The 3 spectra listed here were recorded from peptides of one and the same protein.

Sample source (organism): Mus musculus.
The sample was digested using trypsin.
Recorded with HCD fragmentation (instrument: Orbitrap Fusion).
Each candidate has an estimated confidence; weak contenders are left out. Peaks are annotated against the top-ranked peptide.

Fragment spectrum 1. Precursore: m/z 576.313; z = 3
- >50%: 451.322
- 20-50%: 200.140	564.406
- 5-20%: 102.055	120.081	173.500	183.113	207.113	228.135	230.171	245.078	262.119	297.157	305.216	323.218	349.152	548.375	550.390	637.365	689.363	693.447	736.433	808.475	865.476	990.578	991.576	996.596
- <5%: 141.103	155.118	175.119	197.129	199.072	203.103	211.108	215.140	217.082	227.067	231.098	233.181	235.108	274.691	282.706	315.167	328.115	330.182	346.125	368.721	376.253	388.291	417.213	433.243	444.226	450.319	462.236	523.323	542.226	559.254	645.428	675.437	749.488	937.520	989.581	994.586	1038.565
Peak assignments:
ion	m/z
E immonium	102.055
F immonium	120.081
internal IT-H2O	197.129
a2	200.140
internal TE-CO	203.103
internal SF-CO	207.113
b2-NH3	211.108
internal IT	215.140
internal ED-CO	217.082
internal ED-H2O	227.067
b2	228.135
internal TE	231.098
internal SF	235.108
internal ED	245.078
internal FN	262.119
y2 2+	282.706
b3-H2O	297.157
intact tag	305.216
b3	315.167
internal TED-H2O	328.115
internal TED	346.125
internal SFN	349.152
b4-H2O	444.226
y1	451.322
b4	462.236
b5-NH3	559.254
y2	564.406
y3-H2O	675.437
b6	689.363
y3	693.447
y4	808.475
y5	937.520
y6	1038.565
Top hit: NLSFNITEDELK(+304.21) [0.99]

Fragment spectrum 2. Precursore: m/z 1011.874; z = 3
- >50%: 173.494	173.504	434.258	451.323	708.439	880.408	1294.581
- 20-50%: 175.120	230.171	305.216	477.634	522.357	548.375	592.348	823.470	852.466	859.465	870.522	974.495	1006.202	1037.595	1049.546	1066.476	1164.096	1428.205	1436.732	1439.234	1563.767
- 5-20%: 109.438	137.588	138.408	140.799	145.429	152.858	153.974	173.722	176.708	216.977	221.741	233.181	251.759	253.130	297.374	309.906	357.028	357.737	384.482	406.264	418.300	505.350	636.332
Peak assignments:
ion	m/z
intact tag	305.216
a1	406.264
b1	434.258
y1	451.323
y2	522.357
b3	636.332
y3	708.439
y4	823.470
y10 2+	870.522
b5	880.408
precursor-NH3 3+	1006.202
y6	1037.595
b14 2+	1049.546
b7	1066.476
b9	1294.581
Top hit: (+304.21)-EAMEDGEIDGNK(+304.21)VTLDWAK(+304.21) [0.99]

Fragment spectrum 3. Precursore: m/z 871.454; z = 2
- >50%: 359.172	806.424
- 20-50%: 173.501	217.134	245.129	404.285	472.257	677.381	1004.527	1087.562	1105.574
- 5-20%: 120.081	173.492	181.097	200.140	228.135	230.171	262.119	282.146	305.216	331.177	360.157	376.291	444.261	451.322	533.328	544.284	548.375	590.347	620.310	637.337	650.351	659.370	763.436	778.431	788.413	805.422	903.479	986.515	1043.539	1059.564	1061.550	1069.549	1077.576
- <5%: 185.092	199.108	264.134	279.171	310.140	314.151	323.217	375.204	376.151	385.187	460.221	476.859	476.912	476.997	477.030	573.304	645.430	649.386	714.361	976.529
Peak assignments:
ion	m/z
F immonium	120.081
internal PT-H2O	181.097
internal PT	199.108
internal NL-CO	200.140
internal PF-CO	217.134
internal NL	228.135
internal PF	245.129
internal FN	262.119
y2	279.171
intact tag	305.216
internal PFN	359.172
y3-H2O	375.204
a1	376.291
b1	404.285
internal TPFN	460.221
internal PFNL	472.257
b2	533.328
b3	590.347
y5-NH3	620.310
y5	637.337
a4	649.386
b4-H2O	659.370
b4	677.381
a5	778.431
b5-H2O	788.413
b5	806.424
b6	903.479
a7	976.529
b7-H2O	986.515
b7	1004.527
a8	1077.576
b8-H2O	1087.562
b8	1105.574
Top hit: (+304.21)-VEGSEPTTPFNLF [0.99]

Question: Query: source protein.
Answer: Nucleolin (Ncl, P09405).

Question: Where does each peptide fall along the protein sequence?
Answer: VEGSEPTTPFNLF (300-312), NLSFNITEDELK (401-412), EAMEDGEIDGNKVTLDWAK (625-643).

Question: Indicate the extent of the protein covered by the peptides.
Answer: The protein has 707 residues and they cover 44 of them (6%).